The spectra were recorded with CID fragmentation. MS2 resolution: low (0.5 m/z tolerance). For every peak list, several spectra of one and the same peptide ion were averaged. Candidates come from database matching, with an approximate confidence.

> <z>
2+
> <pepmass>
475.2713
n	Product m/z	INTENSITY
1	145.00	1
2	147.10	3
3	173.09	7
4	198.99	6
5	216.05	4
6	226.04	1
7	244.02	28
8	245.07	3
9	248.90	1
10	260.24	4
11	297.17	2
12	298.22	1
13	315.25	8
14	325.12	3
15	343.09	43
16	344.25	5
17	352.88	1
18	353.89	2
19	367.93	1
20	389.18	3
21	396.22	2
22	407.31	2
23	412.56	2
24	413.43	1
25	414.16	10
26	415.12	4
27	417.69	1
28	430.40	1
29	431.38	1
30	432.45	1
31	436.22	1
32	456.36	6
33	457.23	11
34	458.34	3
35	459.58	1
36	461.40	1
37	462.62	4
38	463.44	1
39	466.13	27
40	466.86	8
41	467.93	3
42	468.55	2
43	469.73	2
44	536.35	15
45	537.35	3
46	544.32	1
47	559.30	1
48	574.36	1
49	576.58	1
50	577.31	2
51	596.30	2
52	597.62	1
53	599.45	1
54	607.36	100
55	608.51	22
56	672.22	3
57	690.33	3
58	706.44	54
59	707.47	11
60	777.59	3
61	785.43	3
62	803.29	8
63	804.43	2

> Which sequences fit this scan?
DGAVAYLLK
Certainty: 99%

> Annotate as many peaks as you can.
147.10 = y1 | 173.09 = b2 | 216.05 = a3 | 244.02 = b3 | 260.24 = y2 | 325.12 = b4-H2O | 343.09 = b4 | 389.18 = y7²⁺ | 396.22 = b5-H2O | 414.16 = b5 | 415.12 = b5+i | 466.13 = p-H2O²⁺ | 536.35 = y4 | 537.35 = y4+i | 607.36 = y5 | 608.51 = y5+i | 672.22 = b7-H2O | 690.33 = b7 | 706.44 = y6 | 707.47 = y6+i | 777.59 = y7 | 785.43 = b8-H2O | 803.29 = b8 | 804.43 = b8+i

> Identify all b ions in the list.
b2, b3, b4, b5, b7 and b8.